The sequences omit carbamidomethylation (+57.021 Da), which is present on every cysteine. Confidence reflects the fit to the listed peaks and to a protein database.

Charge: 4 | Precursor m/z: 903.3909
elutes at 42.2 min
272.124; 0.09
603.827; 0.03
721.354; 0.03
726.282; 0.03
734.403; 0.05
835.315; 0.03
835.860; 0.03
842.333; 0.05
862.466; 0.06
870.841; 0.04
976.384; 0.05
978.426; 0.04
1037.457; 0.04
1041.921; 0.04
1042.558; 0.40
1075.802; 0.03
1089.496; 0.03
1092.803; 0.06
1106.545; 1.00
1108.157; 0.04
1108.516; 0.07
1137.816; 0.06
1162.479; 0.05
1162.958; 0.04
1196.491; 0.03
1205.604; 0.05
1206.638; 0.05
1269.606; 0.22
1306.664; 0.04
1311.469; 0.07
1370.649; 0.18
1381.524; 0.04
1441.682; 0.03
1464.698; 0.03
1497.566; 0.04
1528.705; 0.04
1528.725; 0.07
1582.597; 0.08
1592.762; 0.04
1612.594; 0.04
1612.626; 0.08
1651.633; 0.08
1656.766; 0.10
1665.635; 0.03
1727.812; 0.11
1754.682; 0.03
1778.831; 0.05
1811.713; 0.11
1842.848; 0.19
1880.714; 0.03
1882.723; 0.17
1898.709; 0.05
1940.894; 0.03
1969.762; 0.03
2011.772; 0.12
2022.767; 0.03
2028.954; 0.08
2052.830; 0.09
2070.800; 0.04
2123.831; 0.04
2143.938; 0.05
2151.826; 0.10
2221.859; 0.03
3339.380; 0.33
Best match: unassigned
Neutral mass: 3609.534 Da

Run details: Sample organism: Sordaria macrospora. Sample details: strain: R19027 (wild type); genotype: wild type; genome: PRJNA391581; material: mycelium; time: 7 days; medium: BMM liquid medium; method: trypsin digestion, pH 8. Protein digestion was performed with trypsin.